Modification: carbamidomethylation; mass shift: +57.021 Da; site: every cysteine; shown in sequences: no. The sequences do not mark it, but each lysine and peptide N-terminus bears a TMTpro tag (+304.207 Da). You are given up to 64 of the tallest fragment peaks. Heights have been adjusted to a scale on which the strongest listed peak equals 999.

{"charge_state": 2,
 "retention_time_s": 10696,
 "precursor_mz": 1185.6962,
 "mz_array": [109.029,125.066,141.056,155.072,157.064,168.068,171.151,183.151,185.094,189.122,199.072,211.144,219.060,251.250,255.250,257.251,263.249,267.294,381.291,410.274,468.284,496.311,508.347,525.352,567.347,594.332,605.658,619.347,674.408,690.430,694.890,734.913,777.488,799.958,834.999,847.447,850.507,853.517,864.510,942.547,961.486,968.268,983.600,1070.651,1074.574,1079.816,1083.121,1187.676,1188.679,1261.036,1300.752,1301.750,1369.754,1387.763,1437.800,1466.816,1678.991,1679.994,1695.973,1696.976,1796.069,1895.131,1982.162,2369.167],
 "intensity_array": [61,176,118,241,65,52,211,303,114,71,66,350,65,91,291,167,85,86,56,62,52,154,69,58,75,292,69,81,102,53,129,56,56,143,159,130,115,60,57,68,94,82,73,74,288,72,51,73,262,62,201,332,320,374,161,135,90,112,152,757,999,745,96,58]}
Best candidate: DQAVENILLSPLVVVSSLGL (0.99)
Modifications: only the fixed ones
Formula: C101[13C]7H185N23[15N]2O33
Calculated mass: 2369.3742 Da
Precursor error: +1.5 ppm
Intensity explained: 54%
Cleavages seen: 12 of 19
Protein match: Serpin H1 (A0A8C2N2D8)
Position in protein: 60-79
Organism: Cricetulus griseus
Measured neutral mass: 2369.378 Da
Peptide ends: one end was not made by the enzyme
Annotated peaks:
1796.069,b14+
1696.976,b13+
1895.131,b15+
1387.763,b10+
211.144,int(PL)
1369.754,b10-H2O+
183.151,int(PL-CO)
1074.574,b7+
1300.752,b9+
1466.816,b11-H2O+
847.447,b5+
185.094,int(SP)
1679.994,b13-H2O+ M+1
674.408,y7+
1982.162,b16+
961.486,b6+
1678.991,b13-H2O+
619.347,b3+
1070.651,y11+
1187.676,b8+
983.600,y10+
189.122,y2+
508.347,int(PLVVV)

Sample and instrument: Taxonomy: Cricetulus griseus. The sample: run type: fraction series; strain: CHO-K1 GS; material: cells; extract: tryptic peptides, high pH reversed-phase fraction; fraction: fraction 4. Proteins were cut into peptides with trypsin. The instrument was timsTOF Pro.